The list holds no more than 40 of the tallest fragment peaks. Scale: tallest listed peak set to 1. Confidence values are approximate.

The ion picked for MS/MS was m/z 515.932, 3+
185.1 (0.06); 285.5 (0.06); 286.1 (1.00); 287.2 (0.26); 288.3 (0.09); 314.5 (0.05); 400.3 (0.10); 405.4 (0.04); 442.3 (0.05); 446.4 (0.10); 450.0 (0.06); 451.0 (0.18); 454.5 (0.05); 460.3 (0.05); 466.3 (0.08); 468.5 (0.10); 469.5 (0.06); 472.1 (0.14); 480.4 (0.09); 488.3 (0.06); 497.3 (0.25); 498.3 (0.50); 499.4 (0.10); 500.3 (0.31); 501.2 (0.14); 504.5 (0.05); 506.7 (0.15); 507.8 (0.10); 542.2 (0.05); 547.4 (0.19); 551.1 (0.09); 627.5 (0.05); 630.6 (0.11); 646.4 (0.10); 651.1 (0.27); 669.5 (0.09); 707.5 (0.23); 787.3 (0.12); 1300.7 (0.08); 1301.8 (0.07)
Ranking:
1. VENMLAEIVTEALN - 90%
Modified residues: none | Monoisotopic mass: 1544.7756 Da | Matched intensity: 31% | Backbone bonds with an ion: 6 of 13 | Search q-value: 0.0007 | Measured neutral mass: 1544.774 Da | Order not shown by the fragments: V1-E7, E11-A12
Fragment ions:
185.1 (0.06) unassigned; 285.5 (0.06) unassigned; 286.1 (1.00) unassigned; 287.2 (0.26) unassigned; 288.3 (0.09) unassigned; 314.5 (0.05) unassigned; 400.3 (0.10) unassigned; 405.4 (0.04) unassigned; 442.3 (0.05) unassigned; 446.4 (0.10) y4; 450.0 (0.06) unassigned; 451.0 (0.18) b8 2+; 454.5 (0.05) unassigned; 460.3 (0.05) unassigned; 466.3 (0.08) unassigned; 468.5 (0.10) unassigned; 469.5 (0.06) unassigned; 472.1 (0.14) unassigned; 480.4 (0.09) unassigned; 488.3 (0.06) unassigned; 497.3 (0.25) unassigned; 498.3 (0.50) unassigned; 499.4 (0.10) unassigned; 500.3 (0.31) b9 2+; 501.2 (0.14) unassigned; 504.5 (0.05) unassigned; 506.7 (0.15) unassigned; 507.8 (0.10) unassigned; 542.2 (0.05) unassigned; 547.4 (0.19) y5; 551.1 (0.09) b10 2+; 627.5 (0.05) unassigned; 630.6 (0.11) unassigned; 646.4 (0.10) y6; 651.1 (0.27) b12 2+; 669.5 (0.09) unassigned; 707.5 (0.23) b13 2+; 787.3 (0.12) b7; 1300.7 (0.08) b12; 1301.8 (0.07) b12 M+1

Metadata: The study covers Bathymodiolus thermophilus and Bathymodiolus azoricus. The sample: material: gill tissue. Enzyme used for proteolysis: trypsin. Expect fragment mass errors of up to 0.5 m/z.